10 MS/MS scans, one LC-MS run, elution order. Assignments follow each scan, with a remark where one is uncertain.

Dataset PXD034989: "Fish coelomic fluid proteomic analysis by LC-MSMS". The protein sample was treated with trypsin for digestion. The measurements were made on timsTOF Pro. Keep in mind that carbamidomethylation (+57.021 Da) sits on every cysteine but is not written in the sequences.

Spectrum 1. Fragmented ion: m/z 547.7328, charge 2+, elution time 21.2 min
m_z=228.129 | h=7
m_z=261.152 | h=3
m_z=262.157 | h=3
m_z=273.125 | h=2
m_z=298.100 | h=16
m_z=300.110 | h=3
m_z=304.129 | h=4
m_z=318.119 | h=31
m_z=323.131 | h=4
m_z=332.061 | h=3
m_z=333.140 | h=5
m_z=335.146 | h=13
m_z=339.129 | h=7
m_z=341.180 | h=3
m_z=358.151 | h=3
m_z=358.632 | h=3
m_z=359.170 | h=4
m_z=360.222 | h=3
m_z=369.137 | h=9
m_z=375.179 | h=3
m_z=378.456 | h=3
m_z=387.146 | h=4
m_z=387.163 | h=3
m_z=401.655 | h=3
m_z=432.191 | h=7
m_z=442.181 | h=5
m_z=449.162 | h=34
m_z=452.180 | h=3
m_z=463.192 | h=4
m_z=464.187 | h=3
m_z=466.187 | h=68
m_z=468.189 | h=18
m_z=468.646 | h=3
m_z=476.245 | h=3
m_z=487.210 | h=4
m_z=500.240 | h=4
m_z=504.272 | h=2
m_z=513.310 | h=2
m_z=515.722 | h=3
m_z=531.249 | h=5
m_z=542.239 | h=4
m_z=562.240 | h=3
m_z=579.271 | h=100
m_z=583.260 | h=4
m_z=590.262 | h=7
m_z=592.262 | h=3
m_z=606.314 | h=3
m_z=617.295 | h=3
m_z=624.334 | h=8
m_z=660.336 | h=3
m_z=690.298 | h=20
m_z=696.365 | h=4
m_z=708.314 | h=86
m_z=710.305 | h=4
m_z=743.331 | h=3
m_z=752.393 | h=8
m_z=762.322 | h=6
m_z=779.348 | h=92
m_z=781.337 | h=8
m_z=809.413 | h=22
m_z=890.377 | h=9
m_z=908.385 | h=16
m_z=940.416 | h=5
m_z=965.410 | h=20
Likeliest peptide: EGEAEIMCR
Match confidence: 99%
Mods: only the fixed ones; Intensity explained: 70%; Bonds covered: 7 of 8; Stretches of unproven order: C8-R9
Explained peaks: 335.146 = y2, 466.187 = y3, 579.271 = y4, 708.314 = y5, 779.348 = y6, 908.385 = y7, 965.410 = y8, 387.146 = b4, 318.119 = y2-NH3, 449.162 = y3-NH3, 562.240 = y4-NH3, 690.298 = y5-H2O, 762.322 = y6-NH3, 890.377 = y7-H2O, 298.100 = b3-H2O, 369.137 = b4-H2O

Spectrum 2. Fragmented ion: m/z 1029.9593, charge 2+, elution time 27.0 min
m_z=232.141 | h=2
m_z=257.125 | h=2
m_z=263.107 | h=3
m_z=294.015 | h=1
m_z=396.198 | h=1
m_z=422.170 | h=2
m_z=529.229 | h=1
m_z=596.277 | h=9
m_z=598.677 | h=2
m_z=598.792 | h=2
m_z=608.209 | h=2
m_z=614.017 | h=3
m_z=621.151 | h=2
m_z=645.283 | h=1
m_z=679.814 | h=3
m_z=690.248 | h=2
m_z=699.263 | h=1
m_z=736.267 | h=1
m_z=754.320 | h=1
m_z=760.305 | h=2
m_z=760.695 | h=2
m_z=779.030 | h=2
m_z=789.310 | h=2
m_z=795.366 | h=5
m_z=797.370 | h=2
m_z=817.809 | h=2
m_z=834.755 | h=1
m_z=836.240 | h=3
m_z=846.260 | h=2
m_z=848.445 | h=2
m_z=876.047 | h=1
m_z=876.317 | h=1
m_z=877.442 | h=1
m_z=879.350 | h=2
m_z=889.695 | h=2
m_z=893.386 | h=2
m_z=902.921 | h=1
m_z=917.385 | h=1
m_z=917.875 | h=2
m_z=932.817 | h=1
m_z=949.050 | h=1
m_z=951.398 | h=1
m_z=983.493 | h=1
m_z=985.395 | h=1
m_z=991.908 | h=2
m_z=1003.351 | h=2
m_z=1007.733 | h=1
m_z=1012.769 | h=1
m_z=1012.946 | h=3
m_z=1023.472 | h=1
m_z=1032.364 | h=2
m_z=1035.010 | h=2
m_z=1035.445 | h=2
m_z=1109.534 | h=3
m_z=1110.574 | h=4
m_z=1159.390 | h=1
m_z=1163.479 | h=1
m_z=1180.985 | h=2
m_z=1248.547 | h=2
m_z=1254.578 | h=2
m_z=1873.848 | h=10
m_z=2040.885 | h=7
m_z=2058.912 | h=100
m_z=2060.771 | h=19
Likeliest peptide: GQAQGSNYGSGSGLAQGSGYGR
Match confidence: 90%
Mods: none; Intensity explained: 55%; Bonds covered: 8 of 21; Stretches of unproven order: G1-Q2, Q4-S6, N7-G9, G11-L14, A15-Q16, G17-Y20, G21-R22
Explained peaks: 232.141 = y2, 596.277 = y6, 795.366 = y8, 1109.534 = y12, 598.792 = y13(2+), 1873.848 = y20, 257.125 = b3, 529.229 = b6, 893.386 = y19-NH3(2+), 789.310 = b8-NH3, 2058.912 = parent

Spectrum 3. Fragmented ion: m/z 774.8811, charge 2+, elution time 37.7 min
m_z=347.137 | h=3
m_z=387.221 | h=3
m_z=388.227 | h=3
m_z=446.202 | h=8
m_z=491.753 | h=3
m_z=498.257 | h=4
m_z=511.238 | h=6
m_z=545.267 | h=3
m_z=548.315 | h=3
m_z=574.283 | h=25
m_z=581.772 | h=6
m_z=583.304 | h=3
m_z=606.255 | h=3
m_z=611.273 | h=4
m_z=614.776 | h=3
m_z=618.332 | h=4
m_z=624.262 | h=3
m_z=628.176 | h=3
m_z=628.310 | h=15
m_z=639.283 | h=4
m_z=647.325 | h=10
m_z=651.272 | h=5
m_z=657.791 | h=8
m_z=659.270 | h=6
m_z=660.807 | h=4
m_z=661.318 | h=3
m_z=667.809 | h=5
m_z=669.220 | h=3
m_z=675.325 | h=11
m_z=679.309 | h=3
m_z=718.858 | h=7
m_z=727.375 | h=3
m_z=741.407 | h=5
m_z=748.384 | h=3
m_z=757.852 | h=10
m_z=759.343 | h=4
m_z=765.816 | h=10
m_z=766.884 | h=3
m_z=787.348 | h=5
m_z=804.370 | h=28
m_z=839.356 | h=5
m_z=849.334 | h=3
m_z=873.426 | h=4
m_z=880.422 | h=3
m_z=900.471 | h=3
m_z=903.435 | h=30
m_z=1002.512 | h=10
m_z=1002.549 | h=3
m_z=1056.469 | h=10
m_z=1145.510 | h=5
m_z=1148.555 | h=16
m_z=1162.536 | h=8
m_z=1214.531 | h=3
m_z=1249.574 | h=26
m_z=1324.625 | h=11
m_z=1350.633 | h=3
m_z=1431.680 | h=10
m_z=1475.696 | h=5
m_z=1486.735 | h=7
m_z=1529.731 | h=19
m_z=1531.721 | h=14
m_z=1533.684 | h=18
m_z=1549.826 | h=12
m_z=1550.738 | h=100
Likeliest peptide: VTVSCVVETPDNTK
Match confidence: 99%
Mods: only the fixed ones; Intensity explained: 34%; Bonds covered: 7 of 13; Stretches of unproven order: V1-V3, P10-K14
Explained peaks: 574.283 = y5, 675.325 = y6, 804.370 = y7, 903.435 = y8, 1002.512 = y9, 1162.536 = y10, 581.772 = y10(2+), 1249.574 = y11, 387.221 = b4, 787.348 = y7-NH3, 1145.510 = y10-NH3, 1431.680 = y13-H2O, 628.310 = b6-H2O, 727.375 = b7-H2O, 347.137 = int VSC, 446.202 = int VSCV

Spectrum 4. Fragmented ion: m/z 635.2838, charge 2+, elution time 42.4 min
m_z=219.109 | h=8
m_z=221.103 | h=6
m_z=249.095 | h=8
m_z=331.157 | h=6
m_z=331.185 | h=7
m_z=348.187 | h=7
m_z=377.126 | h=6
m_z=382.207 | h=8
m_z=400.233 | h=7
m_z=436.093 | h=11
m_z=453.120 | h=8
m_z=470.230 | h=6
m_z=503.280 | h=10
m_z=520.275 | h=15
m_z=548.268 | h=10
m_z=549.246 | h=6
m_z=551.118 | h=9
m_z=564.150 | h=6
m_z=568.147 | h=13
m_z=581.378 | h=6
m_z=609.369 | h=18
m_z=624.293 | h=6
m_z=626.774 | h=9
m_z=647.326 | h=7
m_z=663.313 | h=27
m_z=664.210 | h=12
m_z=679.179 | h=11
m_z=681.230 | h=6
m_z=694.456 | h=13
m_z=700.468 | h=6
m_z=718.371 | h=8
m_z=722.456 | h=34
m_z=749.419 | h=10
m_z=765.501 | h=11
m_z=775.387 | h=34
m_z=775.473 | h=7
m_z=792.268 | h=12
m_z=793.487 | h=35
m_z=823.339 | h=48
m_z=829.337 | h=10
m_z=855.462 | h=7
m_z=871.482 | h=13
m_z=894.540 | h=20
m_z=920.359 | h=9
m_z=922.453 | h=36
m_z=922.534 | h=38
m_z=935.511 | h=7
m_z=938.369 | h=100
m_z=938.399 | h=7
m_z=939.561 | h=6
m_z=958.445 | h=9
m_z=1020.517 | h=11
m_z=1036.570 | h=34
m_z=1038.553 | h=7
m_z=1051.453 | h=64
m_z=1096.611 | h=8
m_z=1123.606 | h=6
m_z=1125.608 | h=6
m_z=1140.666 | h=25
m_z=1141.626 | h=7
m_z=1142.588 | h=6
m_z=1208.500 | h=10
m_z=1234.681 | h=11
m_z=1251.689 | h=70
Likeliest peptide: AFLDCCDQIK
Match confidence: 99%
Mods: only the fixed ones; Intensity explained: 30%; Bonds covered: 5 of 9; Stretches of unproven order: A1-F2, D7-K10
Explained peaks: 503.280 = y4, 663.313 = y5, 823.339 = y6, 938.369 = y7, 1051.453 = y8, 219.109 = b2, 920.359 = y7-H2O, 626.774 = parent-NH3(2+), 436.093 = int DCC, 551.118 = int DCCD, 564.150 = int CCDQ

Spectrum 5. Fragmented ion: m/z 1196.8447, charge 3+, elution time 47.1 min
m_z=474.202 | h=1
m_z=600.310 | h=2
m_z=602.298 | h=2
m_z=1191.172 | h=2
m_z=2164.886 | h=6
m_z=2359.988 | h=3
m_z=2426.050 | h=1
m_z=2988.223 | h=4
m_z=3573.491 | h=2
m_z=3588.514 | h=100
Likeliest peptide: CAIEKPGSCPEPVGPGLCVEKCSGDGSCPNNQK
Match confidence: 60%
Explained peaks: 600.310 = y5, 474.202 = b4, 602.298 = b5, 2426.050 = b22, 1191.172 = parent-NH3(3+)

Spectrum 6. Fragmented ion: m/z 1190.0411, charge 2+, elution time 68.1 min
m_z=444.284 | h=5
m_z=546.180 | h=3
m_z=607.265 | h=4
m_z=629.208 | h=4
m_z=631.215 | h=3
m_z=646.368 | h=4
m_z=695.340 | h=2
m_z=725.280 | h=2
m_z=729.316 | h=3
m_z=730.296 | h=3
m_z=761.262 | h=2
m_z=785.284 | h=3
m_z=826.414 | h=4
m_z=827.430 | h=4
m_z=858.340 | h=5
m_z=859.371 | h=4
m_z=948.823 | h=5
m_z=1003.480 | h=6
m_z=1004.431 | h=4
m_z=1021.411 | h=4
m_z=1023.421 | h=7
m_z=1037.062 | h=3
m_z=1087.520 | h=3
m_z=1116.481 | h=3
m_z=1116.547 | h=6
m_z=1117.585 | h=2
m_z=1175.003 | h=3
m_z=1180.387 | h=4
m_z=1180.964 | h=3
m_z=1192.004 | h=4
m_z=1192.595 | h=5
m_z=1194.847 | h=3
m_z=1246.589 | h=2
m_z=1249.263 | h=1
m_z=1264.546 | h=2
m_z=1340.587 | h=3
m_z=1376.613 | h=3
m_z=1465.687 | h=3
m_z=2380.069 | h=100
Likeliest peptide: ELQDDQEYLELDQNSDSPLK
Match confidence: 90%
Mods: none; Intensity explained: 15%; Bonds covered: 6 of 19; Stretches of unproven order: E1-Q6, L9-E10, D12-D16, S17-K20
Explained peaks: 444.284 = y4, 1003.480 = y9, 1116.547 = y10, 729.316 = b6, 858.340 = b7, 1021.411 = b8, 1376.613 = b11, 1116.481 = b9-H2O

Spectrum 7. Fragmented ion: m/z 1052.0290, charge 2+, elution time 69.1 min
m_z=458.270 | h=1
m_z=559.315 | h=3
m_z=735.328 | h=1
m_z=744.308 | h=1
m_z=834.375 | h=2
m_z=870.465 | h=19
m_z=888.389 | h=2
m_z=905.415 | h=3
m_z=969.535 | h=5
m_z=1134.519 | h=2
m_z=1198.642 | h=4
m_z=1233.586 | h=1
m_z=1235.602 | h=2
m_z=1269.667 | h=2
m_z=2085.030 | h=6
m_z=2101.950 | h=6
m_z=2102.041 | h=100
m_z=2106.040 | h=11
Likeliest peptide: VFVDNCVATQVPDVTSVPR
Match confidence: 90%
Mods: only the fixed ones; Intensity explained: 26%; Bonds covered: 6 of 18; Stretches of unproven order: V1-V7, T9-Q10, P12-V14, S16-R19
Explained peaks: 458.270 = y4, 559.315 = y5, 870.465 = y8, 969.535 = y9, 1198.642 = y11, 1269.667 = y12, 834.375 = b7, 905.415 = b8, 1134.519 = b10, 1233.586 = b11, 888.389 = b8-NH3

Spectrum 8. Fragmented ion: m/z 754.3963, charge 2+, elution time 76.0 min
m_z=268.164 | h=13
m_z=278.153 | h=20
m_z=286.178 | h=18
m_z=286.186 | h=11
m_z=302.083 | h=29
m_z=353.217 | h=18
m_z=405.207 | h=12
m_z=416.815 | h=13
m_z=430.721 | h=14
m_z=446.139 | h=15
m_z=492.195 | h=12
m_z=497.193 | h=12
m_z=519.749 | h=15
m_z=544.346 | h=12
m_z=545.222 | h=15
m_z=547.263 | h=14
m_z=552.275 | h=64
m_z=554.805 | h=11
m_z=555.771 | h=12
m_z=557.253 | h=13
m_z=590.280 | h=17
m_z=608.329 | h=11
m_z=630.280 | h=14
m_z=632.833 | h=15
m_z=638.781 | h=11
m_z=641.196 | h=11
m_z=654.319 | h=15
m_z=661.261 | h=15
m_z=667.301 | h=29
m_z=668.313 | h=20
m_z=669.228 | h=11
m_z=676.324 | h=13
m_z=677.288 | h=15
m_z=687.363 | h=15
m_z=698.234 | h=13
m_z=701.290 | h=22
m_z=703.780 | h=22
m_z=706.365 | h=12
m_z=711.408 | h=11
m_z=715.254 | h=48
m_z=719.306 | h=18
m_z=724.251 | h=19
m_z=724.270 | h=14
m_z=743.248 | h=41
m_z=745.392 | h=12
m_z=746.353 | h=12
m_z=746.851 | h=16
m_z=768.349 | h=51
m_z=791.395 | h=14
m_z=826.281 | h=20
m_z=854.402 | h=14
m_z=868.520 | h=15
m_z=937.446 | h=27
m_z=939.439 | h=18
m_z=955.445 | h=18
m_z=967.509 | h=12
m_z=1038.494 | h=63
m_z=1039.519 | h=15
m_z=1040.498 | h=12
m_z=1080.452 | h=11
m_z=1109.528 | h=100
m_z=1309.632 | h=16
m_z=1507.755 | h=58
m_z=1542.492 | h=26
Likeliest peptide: VVSIATDICSAIMK
Match confidence: 90%
Mods: only the fixed ones; Intensity explained: 22%; Bonds covered: 6 of 13; Stretches of unproven order: D7-I12, M13-K14
Explained peaks: 278.153 = y2, 937.446 = y8, 1038.494 = y9, 519.749 = y9(2+), 1109.528 = y10, 1309.632 = y12, 286.178 = b3, 268.164 = b3-H2O, 745.392 = parent-H2O(2+)

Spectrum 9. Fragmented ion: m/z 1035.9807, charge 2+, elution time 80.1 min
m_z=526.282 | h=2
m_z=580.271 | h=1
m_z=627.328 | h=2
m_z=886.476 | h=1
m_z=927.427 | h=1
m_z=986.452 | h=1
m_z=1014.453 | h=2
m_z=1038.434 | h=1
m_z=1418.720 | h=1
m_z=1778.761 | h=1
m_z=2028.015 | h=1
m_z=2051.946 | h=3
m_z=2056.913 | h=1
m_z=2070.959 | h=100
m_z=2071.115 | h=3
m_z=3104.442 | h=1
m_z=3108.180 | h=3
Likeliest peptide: VPDTITTWETEAFCVSSK
Match confidence: 90%
Mods: only the fixed ones; Intensity explained: 84%; Bonds covered: 4 of 17; Stretches of unproven order: P2-I5, T7-F13, C14-K18
Explained peaks: 580.271 = y5, 986.452 = y17(2+), 526.282 = b5, 627.328 = b6, 2070.959 = parent

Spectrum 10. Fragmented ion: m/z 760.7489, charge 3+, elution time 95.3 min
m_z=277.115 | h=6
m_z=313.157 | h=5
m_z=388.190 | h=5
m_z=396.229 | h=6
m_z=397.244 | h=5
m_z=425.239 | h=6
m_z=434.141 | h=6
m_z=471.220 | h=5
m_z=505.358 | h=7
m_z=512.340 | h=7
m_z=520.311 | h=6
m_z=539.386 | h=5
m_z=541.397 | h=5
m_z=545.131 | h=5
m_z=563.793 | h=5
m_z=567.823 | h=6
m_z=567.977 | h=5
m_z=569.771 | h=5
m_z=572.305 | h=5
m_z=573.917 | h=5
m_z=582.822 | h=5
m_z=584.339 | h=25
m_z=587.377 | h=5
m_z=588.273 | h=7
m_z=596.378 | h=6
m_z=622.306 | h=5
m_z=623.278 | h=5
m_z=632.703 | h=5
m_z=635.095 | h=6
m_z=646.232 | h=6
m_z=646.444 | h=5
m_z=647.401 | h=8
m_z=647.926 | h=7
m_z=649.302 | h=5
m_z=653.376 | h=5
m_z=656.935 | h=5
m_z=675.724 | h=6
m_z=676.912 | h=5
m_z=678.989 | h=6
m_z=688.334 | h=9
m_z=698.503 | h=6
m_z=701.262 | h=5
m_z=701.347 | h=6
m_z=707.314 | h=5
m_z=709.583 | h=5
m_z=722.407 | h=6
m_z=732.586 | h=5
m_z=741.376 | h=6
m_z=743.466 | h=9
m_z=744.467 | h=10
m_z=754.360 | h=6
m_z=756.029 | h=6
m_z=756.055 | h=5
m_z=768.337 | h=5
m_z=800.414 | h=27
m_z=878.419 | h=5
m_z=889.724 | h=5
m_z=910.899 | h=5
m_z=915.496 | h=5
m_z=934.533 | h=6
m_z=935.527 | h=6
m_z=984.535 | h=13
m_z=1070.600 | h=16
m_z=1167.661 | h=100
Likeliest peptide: FEVPDVLIAEPPTEPLSVLSK
Match confidence: 90%
Mods: none; Intensity explained: 41%; Bonds covered: 7 of 20; Stretches of unproven order: F1-E2, V3-D5, V6-L7, I8-A9, P12-E14, P15-K21
Explained peaks: 743.466 = y7, 1070.600 = y10, 1167.661 = y11, 584.339 = y11(2+), 277.115 = b2, 588.273 = b5, 800.414 = b7, 984.535 = b9, 397.244 = int PLSV, 425.239 = int PDVL